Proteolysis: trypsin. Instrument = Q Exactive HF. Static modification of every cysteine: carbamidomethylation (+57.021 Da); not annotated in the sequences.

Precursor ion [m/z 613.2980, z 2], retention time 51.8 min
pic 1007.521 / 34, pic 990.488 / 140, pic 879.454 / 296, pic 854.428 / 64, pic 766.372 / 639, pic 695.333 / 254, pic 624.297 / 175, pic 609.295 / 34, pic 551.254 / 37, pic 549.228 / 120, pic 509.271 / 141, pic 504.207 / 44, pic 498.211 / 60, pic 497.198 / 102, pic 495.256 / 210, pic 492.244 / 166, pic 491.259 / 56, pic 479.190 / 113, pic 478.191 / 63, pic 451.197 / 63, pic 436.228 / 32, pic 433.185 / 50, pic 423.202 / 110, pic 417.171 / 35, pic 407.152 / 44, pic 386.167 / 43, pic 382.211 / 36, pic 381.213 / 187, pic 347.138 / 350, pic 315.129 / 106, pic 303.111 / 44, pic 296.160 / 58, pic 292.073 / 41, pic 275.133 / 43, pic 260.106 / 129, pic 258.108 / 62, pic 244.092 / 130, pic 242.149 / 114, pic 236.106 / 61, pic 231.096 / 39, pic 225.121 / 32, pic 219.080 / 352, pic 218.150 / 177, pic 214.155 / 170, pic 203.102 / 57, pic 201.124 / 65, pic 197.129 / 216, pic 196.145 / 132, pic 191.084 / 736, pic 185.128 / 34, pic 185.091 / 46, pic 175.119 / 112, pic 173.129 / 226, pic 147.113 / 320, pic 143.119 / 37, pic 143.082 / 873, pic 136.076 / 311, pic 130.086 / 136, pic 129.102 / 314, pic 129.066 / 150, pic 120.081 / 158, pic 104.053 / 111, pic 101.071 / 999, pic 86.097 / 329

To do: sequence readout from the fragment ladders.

A neutral mass of 1224.581 Da follows from the precursor at m/z 613.2980 with charge 2+.

y series, reading in from the C-terminus, initial value water plus a proton (19.018):
y1 147.113: +128.095 = K
y2 218.150: +71.037 = A
y3 381.213: +163.063 = Y
y4 509.271: +128.058 = Q
y5 624.297: +115.026 = D
y6 695.333: +71.036 = A
y7 766.372: +71.039 = A
y8 879.454: +113.082 = L/I
y9 1007.521: +128.067 = Q
Intact peptide (MH+) less the final y ion: 218.07 = a gap (could be A + M(+15.99), or M + S, in either order)

b ladder from the N-terminus, baseline proton = 1.007:
b2 219.080: +218.073 = a gap (could be A + M(+15.99), or M + S, in either order)
b3 347.138: +128.058 = Q

These singly charged ions give only part of the sequence: [218.073 Da]QLAADQYAK. Read L as L or I.

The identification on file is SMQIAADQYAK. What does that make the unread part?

218.073 Da is SM, whose residues add up to 218.073.
Peptide mass: 1224.581 Da (calculated).

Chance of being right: 99%
Matched peaks: 147.113 -> y1, 218.150 -> y2, 381.213 -> y3, 509.271 -> y4, 624.297 -> y5, 695.333 -> y6, 766.372 -> y7, 879.454 -> y8, 1007.521 -> y9, 219.080 -> b2, 347.138 -> b3, 129.102 -> y1-H2O, 130.086 -> y1-NH3, 201.124 -> y2-NH3, 491.259 -> y4-H2O, 492.244 -> y4-NH3, 990.488 -> y9-NH3, 495.256 -> y9-H2O++, 191.084 -> a2, 143.082 -> int AA, 185.128 -> int IA, 214.155 -> int QI-CO, 242.149 -> int QI, 244.092 -> int DQ, 258.108 -> int AAD, 260.106 -> int MQ, 315.129 -> int ADQ, 386.167 -> int AADQ, 478.191 -> int ADQY, 86.097 -> L/I immonium, 101.071 -> Q immonium, 104.053 -> M immonium, 136.076 -> Y immonium